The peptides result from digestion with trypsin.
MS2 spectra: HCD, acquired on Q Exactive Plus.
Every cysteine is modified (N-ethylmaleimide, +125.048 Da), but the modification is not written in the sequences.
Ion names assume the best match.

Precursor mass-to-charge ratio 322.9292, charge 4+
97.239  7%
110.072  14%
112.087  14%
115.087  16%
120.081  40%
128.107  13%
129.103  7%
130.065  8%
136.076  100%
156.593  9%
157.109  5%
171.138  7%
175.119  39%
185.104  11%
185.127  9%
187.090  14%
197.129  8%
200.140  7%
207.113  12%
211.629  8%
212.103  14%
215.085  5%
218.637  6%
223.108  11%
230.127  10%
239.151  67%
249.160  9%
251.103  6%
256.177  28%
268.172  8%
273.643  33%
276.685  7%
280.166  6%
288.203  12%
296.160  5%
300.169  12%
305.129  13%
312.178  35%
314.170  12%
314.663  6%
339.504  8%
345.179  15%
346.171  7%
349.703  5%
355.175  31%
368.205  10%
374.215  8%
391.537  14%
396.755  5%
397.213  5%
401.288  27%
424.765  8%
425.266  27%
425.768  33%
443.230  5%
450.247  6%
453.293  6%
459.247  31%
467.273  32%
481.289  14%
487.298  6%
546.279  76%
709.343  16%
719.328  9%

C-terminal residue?
Arginine, i.e. R.

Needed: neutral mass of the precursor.
With 1.00728 as the proton mass, (m/z − 1.00728) × 4 = 1287.688 Da.

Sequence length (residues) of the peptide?
Peptide length = 10 residues.

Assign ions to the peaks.
- y(1), 175.12
- y(2), 312.18
- y(2)²⁺, 156.59
- y(3), 459.25
- y(3)²⁺, 230.13
- y(4), 546.28
- y(4)²⁺, 273.64
- y(5), 709.34
- y(5)²⁺, 355.18
- y(8)³⁺, 345.18
- y(9)³⁺, 397.21
- b(2), 256.18
- b(4), 467.27
- y(1)-H2O, 157.11
- y(5)-H2O²⁺, 346.17
- b(2)-NH3, 239.15
- b(4)-NH3, 450.25
- internal PN, 212.10
- internal YS-CO, 223.11
- internal YS, 251.10
- internal RPN, 368.21
- internal RPNL, 481.29
- imm. H, 110.07
- imm. R-NH3, 112.09
- imm. F, 120.08
- imm. Y, 136.08

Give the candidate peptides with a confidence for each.
VRPNLYSFHR - 99%

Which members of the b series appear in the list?
b2 and b4.

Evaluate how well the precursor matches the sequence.
Theory gives m/z 322.9282; the error is then +3.1 ppm.

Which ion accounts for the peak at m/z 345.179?
Ion y(8)³⁺ is the peak at m/z 345.179: the last 8 residues (PNLYSFHR), charge 3+.

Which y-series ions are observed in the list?
y1, y2, y3, y4, y5, y8 and y9.